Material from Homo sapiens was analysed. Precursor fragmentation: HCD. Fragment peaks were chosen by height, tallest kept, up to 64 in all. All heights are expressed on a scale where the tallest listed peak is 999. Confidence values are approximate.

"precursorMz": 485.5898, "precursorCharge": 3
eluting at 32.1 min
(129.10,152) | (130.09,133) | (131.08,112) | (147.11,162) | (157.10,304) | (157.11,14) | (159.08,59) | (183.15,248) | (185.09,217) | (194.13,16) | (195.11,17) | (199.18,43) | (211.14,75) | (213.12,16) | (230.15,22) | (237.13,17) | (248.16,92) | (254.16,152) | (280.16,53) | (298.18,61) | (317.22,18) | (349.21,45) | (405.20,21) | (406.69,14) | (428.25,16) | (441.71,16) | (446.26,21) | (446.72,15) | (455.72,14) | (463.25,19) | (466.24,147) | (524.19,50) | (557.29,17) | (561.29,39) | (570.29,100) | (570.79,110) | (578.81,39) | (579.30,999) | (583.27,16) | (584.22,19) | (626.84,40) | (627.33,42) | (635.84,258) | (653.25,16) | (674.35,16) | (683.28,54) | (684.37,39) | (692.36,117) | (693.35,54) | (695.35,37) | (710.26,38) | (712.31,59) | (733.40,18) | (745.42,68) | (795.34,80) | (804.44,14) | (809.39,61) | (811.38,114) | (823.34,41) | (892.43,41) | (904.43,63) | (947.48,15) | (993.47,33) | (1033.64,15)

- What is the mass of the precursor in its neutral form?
  From (m/z − 1.00728) × 3 we get 1453.748 Da.

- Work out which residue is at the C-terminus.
  Lysine [K].

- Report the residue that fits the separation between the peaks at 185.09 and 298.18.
  The gap amounts to 113.09; the matching residue is leucine or isoleucine (L/I) at residue mass 113.08.

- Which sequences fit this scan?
  * SPLPRPN[Deamidated]GTANTTK (0.99)

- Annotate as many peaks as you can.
  579.30: y11 2+
157.10: a2
635.84: y12 2+
183.15: int(PL-CO)
185.09: b2
147.11: y1
129.10: y1-H2O
254.16: int(PR)
466.24: int(PRPN[Deamidated])
130.09: y1-NH3
692.36: y7
131.08: int(GT-CO)
570.79: y11-NH3 2+
570.29: y11-H2O 2+
248.16: y2
211.14: int(PL)
904.43: y9
298.18: b3
159.08: int(GT)
280.16: b3-H2O
349.21: y3
627.33: y12-NH3 2+
626.84: y12-H2O 2+
684.37: y13 2+
230.15: y2-H2O
463.25: y4
674.35: y7-H2O

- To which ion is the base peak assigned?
  mz=579.30; ion=y11 2+; description=the last 11 residues (PRPNGTANTTK), charge 2+

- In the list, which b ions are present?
  b2 and b3.